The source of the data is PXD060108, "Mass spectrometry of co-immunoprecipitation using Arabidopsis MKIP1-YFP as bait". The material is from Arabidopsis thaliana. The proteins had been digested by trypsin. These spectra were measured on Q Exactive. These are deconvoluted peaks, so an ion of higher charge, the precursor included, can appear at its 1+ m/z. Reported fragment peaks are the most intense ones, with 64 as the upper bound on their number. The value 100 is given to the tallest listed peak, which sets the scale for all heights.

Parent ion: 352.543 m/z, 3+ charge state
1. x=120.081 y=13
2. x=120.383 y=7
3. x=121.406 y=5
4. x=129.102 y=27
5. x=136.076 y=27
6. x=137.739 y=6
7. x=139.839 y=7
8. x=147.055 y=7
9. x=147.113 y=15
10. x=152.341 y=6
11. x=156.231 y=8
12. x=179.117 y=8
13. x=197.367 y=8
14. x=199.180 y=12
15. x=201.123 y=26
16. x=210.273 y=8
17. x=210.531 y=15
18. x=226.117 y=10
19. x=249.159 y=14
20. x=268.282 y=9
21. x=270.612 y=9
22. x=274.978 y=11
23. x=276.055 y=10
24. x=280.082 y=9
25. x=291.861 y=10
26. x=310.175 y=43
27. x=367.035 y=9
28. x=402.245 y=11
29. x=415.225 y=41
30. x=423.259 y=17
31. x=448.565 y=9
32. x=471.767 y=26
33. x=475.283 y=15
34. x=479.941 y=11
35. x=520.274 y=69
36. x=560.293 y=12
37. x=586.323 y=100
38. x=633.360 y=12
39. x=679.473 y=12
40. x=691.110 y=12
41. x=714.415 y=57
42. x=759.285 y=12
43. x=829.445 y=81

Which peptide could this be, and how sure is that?
ILDKYIYK
Probability correct: 0.99
Close rivals: -

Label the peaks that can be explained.
586.323: y4+ | 829.445: y6+ | 520.274: LDKY internal | 714.415: y5+ | 310.175: y2+ | 415.225: y6++ | 129.102: y1-H2O+ | 136.076: immonium Y | 471.767: y7++ | 423.259: y3+ | 147.113: y1+ | 633.360: b5+ | 199.180: a2+

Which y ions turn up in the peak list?
y1, y2, y3, y4, y5, y6 and y7.

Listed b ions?
b5.

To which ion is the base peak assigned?
m/z 586.323 is assigned as y4+, that is, the last 4 residues (YIYK), charge 1+.

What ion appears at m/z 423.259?
Identity of m/z 423.259: y3+ - the last 3 residues (IYK), charge 1+.